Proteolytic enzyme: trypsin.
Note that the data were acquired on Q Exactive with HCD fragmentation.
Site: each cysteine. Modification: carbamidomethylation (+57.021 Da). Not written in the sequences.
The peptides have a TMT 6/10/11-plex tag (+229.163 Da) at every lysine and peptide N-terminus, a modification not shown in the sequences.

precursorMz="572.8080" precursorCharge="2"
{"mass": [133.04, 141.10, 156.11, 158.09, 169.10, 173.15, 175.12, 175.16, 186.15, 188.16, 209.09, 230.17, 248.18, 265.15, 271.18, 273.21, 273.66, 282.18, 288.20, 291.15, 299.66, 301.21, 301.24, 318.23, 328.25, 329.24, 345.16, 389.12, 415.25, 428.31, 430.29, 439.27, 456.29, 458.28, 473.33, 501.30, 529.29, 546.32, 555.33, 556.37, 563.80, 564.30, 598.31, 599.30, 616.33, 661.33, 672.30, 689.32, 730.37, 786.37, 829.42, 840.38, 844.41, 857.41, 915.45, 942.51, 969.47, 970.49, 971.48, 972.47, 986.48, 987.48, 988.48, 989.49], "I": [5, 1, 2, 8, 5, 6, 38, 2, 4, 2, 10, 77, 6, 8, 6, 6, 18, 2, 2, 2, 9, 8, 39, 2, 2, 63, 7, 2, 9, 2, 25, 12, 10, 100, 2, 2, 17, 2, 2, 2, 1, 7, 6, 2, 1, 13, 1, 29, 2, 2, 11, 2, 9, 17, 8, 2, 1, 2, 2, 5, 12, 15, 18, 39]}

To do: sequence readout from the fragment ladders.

The 2+ precursor ion, m/z 572.8080, has neutral mass 1143.601 Da.

Reading the y ions from the C-terminus, with water plus a proton (19.018) as the start:
y1 175.12: +156.10 = R
y2 288.20: +113.08 = L/I
y4 456.29: +168.09 = a gap, perhaps A + P
y5 616.33: +160.04 = C(+57.02)
y6 730.37: +114.04 = N
y7 844.41: +114.04 = N
MH+ - last y ion: 300.20 = A with the terminal +229.16

Here is the b series, read from the N-terminus and starting from a proton (1.007):
b1 301.21: +300.20 = A with the terminal +229.16
b2 415.25: +114.04 = N
b3 529.29: +114.04 = N
b4 689.32: +160.03 = C(+57.02)
b5 786.37: +97.05 = P
b6 857.41: +71.04 = A
b7 970.49: +113.08 = L/I
(MH+ - H2O) less the final b ion: 156.11 = R

The matched peptide reads ANNCPALR and has a calculated mass of 1143.602 Da. Note that the steps do not separate L from I.

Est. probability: 99%
Assignments:
imm(C(cam)): 133.04
y1-NH3: 158.09
y1: 175.12
intact tag: 230.17
y2-NH3: 271.18
a1: 273.21
PAL internal: 282.18
y2: 288.20
b1: 301.21
NNC internal: 389.12
b2: 415.25
y4-NH3: 439.27
y4: 456.29
a3: 501.30
b3: 529.29
precursor-H2O++: 563.80
precursor-NH3++: 564.30
y5-NH3: 599.30
y5: 616.33
a4: 661.33
b4-NH3: 672.30
b4: 689.32
y6: 730.37
b5: 786.37
a6: 829.42
b6-NH3: 840.38
y7: 844.41
b6: 857.41
a7: 942.51
b7: 970.49